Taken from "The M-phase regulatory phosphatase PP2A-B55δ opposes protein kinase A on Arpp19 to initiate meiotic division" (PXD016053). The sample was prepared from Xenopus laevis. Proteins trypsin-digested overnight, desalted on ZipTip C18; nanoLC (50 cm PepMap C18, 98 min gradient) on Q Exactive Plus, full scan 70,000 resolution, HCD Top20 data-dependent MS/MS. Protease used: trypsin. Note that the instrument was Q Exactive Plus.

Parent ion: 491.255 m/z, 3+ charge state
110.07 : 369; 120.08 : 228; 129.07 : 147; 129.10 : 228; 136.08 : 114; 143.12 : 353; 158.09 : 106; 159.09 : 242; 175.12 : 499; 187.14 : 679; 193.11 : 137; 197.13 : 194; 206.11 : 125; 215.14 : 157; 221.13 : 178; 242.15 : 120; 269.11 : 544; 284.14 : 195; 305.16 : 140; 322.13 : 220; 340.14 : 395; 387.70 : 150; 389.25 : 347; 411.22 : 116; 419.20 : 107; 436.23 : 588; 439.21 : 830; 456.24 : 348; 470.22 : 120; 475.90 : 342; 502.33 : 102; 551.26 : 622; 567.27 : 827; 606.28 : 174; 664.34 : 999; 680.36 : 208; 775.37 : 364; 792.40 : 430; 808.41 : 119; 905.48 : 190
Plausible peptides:
1. HMAVQLQLDNFR 0.99
PTMs: none
Calculated monoisotopic mass: 1470.7402 Da
Cleavages seen: 9 of 11
Precursor neutral mass: 1470.743 Da
Stretches of unproven order: H1-M2, N10-F11
Peaks accounted for: 175.12 is y1; 436.23 is y3; 551.26 is y4; 664.34 is y5; 792.40 is y6; 905.48 is y7; 269.11 is b2; 340.14 is b3; 439.21 is b4; 567.27 is b5; 284.14 is b5++; 680.36 is b6; 808.41 is b7; 158.09 is y1-NH3; 305.16 is y2-NH3; 419.20 is y3-NH3; 775.37 is y6-NH3; 387.70 is y6-H2O++; 322.13 is b3-H2O; 411.22 is a4; 242.15 is int. QL; 110.07 is imm(H); 120.08 is imm(F)